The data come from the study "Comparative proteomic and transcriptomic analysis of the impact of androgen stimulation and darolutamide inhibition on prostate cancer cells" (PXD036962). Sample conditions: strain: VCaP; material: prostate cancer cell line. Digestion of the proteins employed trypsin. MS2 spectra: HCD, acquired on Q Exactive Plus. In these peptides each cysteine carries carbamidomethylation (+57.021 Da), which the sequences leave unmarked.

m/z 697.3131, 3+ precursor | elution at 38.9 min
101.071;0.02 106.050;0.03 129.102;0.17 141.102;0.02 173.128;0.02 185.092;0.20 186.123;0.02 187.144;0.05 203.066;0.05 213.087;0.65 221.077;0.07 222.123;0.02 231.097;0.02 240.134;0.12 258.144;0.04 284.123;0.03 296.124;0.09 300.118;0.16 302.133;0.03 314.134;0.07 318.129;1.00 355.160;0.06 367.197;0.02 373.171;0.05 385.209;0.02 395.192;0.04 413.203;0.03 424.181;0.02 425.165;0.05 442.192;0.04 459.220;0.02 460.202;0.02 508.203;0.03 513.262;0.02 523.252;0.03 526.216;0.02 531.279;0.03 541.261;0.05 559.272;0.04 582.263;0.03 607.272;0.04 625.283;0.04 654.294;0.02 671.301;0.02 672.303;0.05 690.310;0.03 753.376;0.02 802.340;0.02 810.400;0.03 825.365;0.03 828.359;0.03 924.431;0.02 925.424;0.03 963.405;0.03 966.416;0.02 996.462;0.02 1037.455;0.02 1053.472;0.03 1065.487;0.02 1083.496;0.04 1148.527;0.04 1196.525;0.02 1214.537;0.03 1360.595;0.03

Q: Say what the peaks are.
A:
ion	m/z
y1 +S	106.050
y2 +D	221.077
y3 +P	318.129
y19³⁺	654.294
b2 +EK	258.144
b3 +D	373.171
b4 +S	460.202
b5 +V	559.272
b6 +M	690.310
b9 +SAN[Deamidated]	963.405
b11 +GK	1148.527
b13 +PD	1360.595
y2-H2O	203.066
y3-H2O	300.118
y10-NH3	1053.472
b2-H2O	240.134
b3-H2O	355.160
b4-H2O	442.192
b5-H2O	541.261
b6-H2O	672.303
b16-H2O²⁺	828.359
a5	531.279
internal PD-CO	185.092
internal GK	186.123
internal PD	213.087
internal DSV-H2O	284.123
internal PDT-H2O	296.124
internal DSV	302.133
internal PDT	314.134
internal PDTV	413.203
internal PDPD	425.165
internal PDPDT	526.216
internal PDPDTV	625.283

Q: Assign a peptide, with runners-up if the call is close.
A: EKDSVMSAN[Deamidated]GKPDPDTVPDS
Estimated confidence: 95%